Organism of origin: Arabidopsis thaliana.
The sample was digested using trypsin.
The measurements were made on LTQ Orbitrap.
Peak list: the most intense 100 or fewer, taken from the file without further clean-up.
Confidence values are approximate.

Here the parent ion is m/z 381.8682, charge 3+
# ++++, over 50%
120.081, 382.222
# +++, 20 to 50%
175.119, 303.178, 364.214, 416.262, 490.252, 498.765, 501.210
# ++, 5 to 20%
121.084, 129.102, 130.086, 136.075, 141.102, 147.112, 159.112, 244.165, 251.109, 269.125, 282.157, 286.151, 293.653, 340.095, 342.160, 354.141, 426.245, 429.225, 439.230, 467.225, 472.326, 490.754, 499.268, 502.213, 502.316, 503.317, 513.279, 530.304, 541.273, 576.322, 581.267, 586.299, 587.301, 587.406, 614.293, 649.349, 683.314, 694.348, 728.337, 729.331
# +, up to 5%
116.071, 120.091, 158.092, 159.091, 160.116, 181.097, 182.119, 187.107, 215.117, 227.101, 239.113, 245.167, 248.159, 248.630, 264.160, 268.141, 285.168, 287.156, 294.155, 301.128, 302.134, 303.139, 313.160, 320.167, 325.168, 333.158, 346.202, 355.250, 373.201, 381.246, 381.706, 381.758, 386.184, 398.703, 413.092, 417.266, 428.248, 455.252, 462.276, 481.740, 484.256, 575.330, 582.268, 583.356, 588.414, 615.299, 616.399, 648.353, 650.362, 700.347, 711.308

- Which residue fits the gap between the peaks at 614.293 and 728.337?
  Measured gap 114.044 versus residue mass 114.043: a match to asparagine (N).

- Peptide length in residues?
  The peptide is 10 residues long.

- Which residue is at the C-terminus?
  It is arginine (R).

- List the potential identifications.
  WQAVENLGAR
Confidence: 0.95

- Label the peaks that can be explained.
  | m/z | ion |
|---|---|
| 158.092 | y1-NH3 |
| 159.091 | immonium W |
| 175.119 | y1 |
| 285.168 | y3-H2O |
| 286.151 | y3-NH3 |
| 287.156 | y3-NH3 13C |
| 303.178 | y3 |
| 386.184 | b3 |
| 416.262 | y4 |
| 417.266 | y4 13C |
| 513.279 | y5-NH3 |
| 530.304 | y5 |
| 586.299 | a5 |
| 587.301 | a5 13C |
| 614.293 | b5 |
| 615.299 | b5 13C |
| 711.308 | b6-NH3 |
| 728.337 | b6 |

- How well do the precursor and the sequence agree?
  Calculated m/z: 381.8684; error: -0.4 ppm.

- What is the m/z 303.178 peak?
  The ion at m/z 303.178 is y3, corresponding to the last 3 residues (GAR), charge 1+.